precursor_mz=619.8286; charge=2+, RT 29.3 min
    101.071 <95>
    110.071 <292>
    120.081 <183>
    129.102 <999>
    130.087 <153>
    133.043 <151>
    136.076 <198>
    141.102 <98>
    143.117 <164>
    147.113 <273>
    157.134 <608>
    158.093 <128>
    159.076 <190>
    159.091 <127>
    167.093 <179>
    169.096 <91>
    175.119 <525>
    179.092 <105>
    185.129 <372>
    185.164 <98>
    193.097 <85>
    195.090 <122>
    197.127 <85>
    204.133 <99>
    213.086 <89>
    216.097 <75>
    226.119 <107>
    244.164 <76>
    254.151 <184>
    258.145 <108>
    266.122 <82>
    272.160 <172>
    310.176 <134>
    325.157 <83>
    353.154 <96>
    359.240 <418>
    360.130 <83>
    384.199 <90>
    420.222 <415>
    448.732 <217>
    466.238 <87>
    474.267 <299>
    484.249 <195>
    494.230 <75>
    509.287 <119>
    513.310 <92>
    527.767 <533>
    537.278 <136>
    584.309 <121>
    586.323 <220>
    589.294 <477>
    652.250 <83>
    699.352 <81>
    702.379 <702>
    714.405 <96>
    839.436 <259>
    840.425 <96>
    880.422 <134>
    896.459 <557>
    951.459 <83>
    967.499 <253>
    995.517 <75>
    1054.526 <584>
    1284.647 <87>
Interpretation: ALSAGHIDDALR
Confidence in the match: near certain
Other contenders: none
PTMs: none; Precursor mass error: +0.9 ppm; Share of listed intensity explained: 62%; From protein: Stress-induced-phosphoprotein 1 (STIP1, F7E1X2); Location: 14-25; Organism: Equus caballus; Residues whose order the peaks leave open: none
Fragment assignments: 110.071 = imm H | 157.134 = a2 | 158.093 = y1-NH3 | 159.076 = int. SA | 175.119 = y1 | 185.129 = b2 | 216.097 = int. SAG | 244.164 = a3 | 254.151 = b3-H2O | 272.160 = b3 | 353.154 = int. SAGH | 359.240 = y3 | 420.222 = y7++ | 448.732 = y8++ | 474.267 = y4 | 484.249 = y9++ | 509.287 = a6 | 527.767 = y10++ | 537.278 = b6 | 584.309 = y11++ | 589.294 = y5 | 702.379 = y6 | 839.436 = y7 | 880.422 = b9 | 896.459 = y8 | 951.459 = b10 | 967.499 = y9 | 1054.526 = y10

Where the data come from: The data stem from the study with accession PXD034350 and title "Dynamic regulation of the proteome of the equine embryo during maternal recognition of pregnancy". The specimen is from Equus caballus. Recorded for this sample: material: embryo (conceptus). The enzyme used for digestion was trypsin. Fragmentation was carried out by HCD, with Q Exactive HF as the instrument.